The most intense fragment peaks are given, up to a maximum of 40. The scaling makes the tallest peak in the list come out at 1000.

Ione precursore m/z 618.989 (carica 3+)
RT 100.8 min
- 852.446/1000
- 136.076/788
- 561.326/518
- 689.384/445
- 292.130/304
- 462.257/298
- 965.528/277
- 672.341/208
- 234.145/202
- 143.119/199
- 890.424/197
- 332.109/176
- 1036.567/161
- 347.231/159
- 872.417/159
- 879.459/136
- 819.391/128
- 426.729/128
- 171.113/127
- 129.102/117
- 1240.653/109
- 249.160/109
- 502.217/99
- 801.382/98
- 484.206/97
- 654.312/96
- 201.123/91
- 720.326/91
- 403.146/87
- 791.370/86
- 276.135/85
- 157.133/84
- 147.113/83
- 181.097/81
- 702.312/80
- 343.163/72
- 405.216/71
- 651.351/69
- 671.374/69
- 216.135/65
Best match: VATDDIGFAIYQVDLSK (secure)
Modifications: none
Formula: C84H131N19O28
Theoretical neutral mass: 1853.9411 Da
Explained intensity: 87%
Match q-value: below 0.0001
Species: Escherichia coli
Observed mass: 1853.945 Da
Interpreted peaks:
mz,ion
147.113,y1
234.145,y2
347.231,y3
462.257,y4
561.326,y5
689.384,y6
852.446,y7
426.729,y7++
965.528,y8
1036.567,y9
1240.653,y11
171.113,b2
502.217,b5
819.391,b8
890.424,b9
129.102,y1-H2O
216.135,y2-H2O
671.374,y6-H2O
484.206,b5-H2O
654.312,b7-H2O
801.382,b8-H2O
872.417,b9-H2O
143.119,a2
201.123,LS internal
276.135,GFA internal
292.130,YQ internal
332.109,TDD internal
343.163,QVD internal
403.146,ATDD internal
405.216,IYQ internal
136.076,imm(Y)

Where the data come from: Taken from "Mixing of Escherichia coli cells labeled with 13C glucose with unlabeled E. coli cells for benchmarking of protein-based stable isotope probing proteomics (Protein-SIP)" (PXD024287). The specimen is from Escherichia coli. Digest: trypsin. The fragmentation method was HCD, and the measurements were made on Q Exactive Plus.